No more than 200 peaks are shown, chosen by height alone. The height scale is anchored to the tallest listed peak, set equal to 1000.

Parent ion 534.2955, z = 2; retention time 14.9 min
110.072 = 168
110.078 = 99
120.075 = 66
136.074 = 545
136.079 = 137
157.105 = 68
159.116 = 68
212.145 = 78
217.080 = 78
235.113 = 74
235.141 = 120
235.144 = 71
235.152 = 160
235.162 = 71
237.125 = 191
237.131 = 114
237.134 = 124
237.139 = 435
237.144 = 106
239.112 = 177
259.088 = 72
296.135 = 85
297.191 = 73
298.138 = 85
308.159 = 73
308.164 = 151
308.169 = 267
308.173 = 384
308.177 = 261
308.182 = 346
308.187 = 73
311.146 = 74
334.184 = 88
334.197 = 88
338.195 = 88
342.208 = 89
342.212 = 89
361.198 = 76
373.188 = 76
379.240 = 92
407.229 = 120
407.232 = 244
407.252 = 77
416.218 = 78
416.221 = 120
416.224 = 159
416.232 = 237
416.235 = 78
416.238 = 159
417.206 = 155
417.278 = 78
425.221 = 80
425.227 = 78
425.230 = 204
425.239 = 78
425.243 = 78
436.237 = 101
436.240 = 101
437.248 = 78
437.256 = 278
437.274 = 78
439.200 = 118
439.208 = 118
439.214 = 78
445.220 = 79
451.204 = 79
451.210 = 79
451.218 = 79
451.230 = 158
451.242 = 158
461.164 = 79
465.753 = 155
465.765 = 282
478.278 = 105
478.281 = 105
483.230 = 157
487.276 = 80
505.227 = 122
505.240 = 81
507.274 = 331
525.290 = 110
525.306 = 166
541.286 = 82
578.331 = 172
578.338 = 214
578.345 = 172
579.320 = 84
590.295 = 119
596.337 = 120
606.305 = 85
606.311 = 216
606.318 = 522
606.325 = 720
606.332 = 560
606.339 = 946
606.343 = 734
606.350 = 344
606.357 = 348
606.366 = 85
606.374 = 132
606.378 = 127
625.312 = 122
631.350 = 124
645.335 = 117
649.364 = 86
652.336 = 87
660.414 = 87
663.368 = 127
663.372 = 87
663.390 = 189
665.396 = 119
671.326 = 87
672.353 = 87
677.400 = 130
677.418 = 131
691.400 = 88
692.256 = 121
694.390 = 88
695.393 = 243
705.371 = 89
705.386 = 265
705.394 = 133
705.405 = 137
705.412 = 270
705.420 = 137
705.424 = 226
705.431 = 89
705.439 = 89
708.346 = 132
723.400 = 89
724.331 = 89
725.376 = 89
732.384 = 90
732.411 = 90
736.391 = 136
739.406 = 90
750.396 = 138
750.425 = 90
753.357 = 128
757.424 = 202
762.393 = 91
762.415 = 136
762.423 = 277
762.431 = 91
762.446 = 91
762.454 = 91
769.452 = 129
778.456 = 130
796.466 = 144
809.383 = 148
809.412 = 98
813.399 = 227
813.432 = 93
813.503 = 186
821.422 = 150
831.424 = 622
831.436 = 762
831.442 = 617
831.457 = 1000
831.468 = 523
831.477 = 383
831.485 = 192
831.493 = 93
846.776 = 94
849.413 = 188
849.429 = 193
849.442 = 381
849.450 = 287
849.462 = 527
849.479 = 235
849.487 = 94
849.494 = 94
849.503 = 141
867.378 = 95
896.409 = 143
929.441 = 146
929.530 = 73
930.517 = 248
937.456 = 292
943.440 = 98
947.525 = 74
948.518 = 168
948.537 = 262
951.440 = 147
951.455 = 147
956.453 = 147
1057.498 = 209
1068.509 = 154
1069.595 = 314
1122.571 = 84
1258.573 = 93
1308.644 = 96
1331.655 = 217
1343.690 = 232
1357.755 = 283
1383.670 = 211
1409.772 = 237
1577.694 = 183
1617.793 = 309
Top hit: VHAVAGAVGSVT
Estimated confidence: almost certain, 99%
Competing matches: n/a
Chemical formula: C46H78N14O15; Error: -0.6 ppm; Neutral mass: 1066.576 Da; Residues the ladder does not order: V1-H2, G6-A7
Ion assignments: 110.072 imm H; 237.134 b2; 308.173 b3; 379.240 a4; 407.232 b4; 416.224 b10-H2O^2; 425.230 b10^2; 465.765 b11-H2O^2; 478.278 b5; 525.306 prec-H2O^2; 578.338 a7; 590.295 y7; 606.339 b7; 677.400 a8; 705.405 b8; 762.423 b9; 813.432 y10-H2O; 831.442 b10-H2O; 831.457 y10; 849.462 b10; 930.517 b11-H2O; 948.518 b11

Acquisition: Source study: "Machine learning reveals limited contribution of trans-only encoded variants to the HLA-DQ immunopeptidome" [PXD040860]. Biological source: Homo sapiens. Experimental condition: run type: fraction series; strain: IHW09043; material: HLA-homozygous B lymphoblastoid cells; medium: RPMI with 15% fetal bovine serum and sodium pyruvate; extract: HLA-DQ-bound peptides (SPVL3 antibody affinity eluate); fraction: RP-HPLC fraction 17. No digest: the peptides were measured without adding a protease. Note that the instrument was TripleTOF 5600.